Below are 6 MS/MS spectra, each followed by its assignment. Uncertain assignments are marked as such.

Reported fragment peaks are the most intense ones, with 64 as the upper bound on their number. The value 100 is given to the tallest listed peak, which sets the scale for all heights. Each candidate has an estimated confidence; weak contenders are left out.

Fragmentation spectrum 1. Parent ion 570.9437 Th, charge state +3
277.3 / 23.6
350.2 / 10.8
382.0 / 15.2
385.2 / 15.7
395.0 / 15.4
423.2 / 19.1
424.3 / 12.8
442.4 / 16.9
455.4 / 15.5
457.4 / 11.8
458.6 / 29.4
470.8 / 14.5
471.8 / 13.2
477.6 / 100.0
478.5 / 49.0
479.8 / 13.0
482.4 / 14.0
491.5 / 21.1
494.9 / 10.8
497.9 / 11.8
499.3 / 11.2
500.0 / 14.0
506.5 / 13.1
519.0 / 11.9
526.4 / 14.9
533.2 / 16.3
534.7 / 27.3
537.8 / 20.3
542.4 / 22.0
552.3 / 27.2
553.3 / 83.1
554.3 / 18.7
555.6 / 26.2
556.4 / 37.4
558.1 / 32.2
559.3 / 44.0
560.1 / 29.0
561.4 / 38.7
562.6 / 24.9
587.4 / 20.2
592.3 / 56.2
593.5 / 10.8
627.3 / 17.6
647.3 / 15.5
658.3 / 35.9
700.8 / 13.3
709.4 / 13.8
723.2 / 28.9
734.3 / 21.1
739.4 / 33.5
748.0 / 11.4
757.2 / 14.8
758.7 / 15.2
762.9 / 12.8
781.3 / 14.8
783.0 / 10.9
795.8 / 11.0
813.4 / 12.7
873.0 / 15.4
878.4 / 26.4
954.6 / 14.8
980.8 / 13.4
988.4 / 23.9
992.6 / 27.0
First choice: SEVAAEAVC(cam)AMNPDLK(+6) - confident
Theoretical neutral mass: 1709.8060 Da
Protein match: Ubiquitin-activating enzyme E1 1 (UBA1, P22515)
Residues: 495-510
Explained peaks:
477.6	y8++
494.9	b10++
587.4	b6+
592.3	y5+
593.5	y5+ iso1
627.3	y11++
658.3	b7+
723.2	y6+ or b14++
748.0	y14++
757.2	b8+
954.6	y8+
988.4	b10+

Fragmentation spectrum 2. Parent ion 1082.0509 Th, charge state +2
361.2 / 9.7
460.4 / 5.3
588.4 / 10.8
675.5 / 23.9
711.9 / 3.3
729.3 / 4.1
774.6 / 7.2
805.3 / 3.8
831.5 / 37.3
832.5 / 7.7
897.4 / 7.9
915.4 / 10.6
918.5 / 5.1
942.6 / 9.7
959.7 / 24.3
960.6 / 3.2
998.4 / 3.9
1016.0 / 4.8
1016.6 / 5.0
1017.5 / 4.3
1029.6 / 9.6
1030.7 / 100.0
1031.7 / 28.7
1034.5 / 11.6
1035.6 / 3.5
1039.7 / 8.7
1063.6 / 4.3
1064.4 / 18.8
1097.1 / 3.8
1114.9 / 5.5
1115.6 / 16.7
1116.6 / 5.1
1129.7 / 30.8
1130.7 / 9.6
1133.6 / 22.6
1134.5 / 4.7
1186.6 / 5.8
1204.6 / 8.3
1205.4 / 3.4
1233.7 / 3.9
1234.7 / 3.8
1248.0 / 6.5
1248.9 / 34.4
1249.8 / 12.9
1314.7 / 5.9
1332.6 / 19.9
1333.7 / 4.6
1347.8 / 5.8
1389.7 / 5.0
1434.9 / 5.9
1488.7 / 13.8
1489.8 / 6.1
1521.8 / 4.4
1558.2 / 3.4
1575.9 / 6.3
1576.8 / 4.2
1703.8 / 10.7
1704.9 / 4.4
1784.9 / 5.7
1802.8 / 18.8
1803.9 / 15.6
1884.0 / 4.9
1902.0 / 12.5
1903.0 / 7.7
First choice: YFSESDSVLVAQGVSGAVVDK(+6) - doubtful; alternatively KMSNAANGKNVNSSTTVVNAR - doubtful
Explained peaks, taking the likeliest candidate:
729.3	b6+
897.4	b8-H2O+
915.4	b8+
1248.9	y13+
1249.8	y13+ iso1
1347.8	y14+
1434.9	y15+

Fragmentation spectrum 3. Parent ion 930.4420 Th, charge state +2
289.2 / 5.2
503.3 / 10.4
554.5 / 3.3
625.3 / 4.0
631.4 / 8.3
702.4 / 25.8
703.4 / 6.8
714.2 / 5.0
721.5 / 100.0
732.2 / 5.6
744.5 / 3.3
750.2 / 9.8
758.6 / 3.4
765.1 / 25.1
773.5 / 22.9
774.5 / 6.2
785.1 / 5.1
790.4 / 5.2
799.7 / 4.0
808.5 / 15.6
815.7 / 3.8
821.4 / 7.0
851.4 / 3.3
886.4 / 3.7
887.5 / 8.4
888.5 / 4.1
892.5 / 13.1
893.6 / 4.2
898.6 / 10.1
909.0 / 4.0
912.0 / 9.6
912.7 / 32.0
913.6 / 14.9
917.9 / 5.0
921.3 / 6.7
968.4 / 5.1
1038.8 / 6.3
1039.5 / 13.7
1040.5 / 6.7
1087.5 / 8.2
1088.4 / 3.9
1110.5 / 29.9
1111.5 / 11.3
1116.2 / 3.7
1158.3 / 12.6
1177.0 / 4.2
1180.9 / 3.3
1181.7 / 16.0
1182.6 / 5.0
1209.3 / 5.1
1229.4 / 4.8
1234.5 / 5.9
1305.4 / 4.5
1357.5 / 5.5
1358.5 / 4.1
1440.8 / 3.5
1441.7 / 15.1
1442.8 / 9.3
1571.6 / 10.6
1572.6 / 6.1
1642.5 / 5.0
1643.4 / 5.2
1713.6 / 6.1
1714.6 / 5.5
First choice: DESSPYAAM(ox)LAAQDVAAK(+6) - fairly confident
Theoretical neutral mass: 1858.8714 Da
Explained peaks:
721.5	y14++
732.2	b7-H2O+
750.2	b7+
765.1	y15++
808.5	y16++
821.4	b8+
892.5	y9+
893.6	y9+ iso1
968.4	b9+
1039.5	y10+
1040.5	y10+ iso1
1110.5	y11+
1111.5	y11+ iso1
1181.7	y12+
1182.6	y12+ iso1
1441.7	y14+
1442.8	y14+ iso1

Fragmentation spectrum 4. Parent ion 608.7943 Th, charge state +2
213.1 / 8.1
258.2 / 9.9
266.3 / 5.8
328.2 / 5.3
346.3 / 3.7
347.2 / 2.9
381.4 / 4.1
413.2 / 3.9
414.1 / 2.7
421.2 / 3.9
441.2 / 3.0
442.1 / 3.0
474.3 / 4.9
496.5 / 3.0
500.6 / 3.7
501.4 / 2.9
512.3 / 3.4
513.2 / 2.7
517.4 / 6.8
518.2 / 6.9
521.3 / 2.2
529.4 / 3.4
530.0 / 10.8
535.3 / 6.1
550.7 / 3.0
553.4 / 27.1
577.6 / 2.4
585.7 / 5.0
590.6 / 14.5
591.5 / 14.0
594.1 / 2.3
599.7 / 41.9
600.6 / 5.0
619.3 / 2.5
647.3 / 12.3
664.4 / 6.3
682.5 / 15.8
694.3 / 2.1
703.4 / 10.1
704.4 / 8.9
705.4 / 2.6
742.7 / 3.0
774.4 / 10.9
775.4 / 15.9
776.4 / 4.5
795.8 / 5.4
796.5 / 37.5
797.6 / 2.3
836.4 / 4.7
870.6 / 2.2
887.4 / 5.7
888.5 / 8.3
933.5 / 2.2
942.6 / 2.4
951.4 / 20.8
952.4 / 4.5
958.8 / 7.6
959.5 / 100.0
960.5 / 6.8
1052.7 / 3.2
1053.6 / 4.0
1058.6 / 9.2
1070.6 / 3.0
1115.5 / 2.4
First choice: TGVYNEGDDLK(+6) - confident
Theoretical neutral mass: 1215.5715 Da
Protein match: Mitochondrial hydrolase YKR070W (YKR070W, P36151)
Residues: 319-329
Explained peaks:
258.2	b3+
266.3	y2+
381.4	y3+
421.2	b4+
496.5	y4+
517.4	b5-H2O+
530.0	y9++
553.4	y5+
599.7	precursor-H2O++
647.3	b6-NH3+
682.5	y6+
703.4	b7-H2O+
796.5	y7+
797.6	y7+ iso1
836.4	b8+
951.4	b9+
952.4	b9+ iso1
959.5	y8+
960.5	y8+ iso1
1058.6	y9+
1115.5	y10+

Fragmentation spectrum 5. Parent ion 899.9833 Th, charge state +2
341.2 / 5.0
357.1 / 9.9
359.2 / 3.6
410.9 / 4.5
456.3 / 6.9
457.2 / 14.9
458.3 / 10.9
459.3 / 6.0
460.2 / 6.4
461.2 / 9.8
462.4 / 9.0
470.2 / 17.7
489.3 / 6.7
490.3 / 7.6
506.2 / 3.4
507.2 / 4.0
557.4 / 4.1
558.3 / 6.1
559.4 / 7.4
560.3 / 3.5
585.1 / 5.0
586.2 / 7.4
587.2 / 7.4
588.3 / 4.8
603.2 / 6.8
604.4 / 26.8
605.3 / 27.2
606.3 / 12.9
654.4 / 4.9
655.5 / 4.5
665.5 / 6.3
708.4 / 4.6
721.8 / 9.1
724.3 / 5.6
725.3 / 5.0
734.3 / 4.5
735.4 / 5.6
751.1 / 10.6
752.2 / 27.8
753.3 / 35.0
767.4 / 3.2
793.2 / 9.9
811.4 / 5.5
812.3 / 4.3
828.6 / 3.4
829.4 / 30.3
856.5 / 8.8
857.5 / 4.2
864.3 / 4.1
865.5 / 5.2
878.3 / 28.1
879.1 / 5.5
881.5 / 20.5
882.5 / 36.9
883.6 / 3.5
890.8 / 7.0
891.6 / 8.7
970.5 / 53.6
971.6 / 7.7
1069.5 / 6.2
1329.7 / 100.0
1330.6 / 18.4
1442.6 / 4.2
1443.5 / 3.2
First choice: DQILPYVPGLDVVNEK - fairly confident
Theoretical neutral mass: 1797.9513 Da
Protein match: Coatomer subunit alpha (COP1, P53622)
Residues: 978-993
Peptide ends: one end was not made by the enzyme
Explained peaks:
357.1	b3+
470.2	b4+
489.3	y4+
588.3	y5+
665.5	y12++
721.8	y13++
811.4	b7-H2O+
829.4	b7+
970.5	y9+
971.6	y9+ iso1
1069.5	y10+
1329.7	y12+
1330.6	y12+ iso1

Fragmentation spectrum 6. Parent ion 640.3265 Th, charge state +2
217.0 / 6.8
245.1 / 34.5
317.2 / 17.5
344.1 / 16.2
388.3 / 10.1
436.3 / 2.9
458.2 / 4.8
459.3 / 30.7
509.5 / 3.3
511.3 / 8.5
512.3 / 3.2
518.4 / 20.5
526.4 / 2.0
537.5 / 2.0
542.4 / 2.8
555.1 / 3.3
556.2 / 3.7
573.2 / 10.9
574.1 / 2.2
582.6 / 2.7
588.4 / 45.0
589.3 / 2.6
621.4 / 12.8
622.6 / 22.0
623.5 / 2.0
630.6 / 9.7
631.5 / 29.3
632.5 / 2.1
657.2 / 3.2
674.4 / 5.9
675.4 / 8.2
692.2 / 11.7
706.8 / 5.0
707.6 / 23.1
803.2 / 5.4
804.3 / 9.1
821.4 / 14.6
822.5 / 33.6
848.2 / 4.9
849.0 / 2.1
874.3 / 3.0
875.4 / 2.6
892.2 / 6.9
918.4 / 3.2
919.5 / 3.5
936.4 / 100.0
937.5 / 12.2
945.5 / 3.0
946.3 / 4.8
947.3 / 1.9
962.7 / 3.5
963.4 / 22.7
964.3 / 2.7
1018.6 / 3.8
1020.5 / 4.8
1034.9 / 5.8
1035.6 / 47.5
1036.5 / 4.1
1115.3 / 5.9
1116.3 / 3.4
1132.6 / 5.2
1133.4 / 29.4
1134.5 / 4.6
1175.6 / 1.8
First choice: DEVNDLEAAGIK(+6) - leaning
Explained peaks:
217.0	a2+
245.1	b2+
344.1	b3+
458.2	b4+
518.4	y10++
556.2	b5-NH3+
573.2	b5+
574.1	b5+ iso1
631.5	precursor-H2O++
707.6	y7+
822.5	y8+
919.5	y9-NH3+
936.4	y9+
937.5	y9+ iso1
1018.6	y10-NH3+
1035.6	y10+
1036.5	y10+ iso1

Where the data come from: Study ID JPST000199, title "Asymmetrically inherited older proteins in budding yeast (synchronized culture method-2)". Organism(s): Saccharomyces cerevisiae. The proteins were cleaved with trypsin. Source instrument: LTQ Orbitrap. Low-resolution MS/MS; allow 0.5 m/z on fragment masses.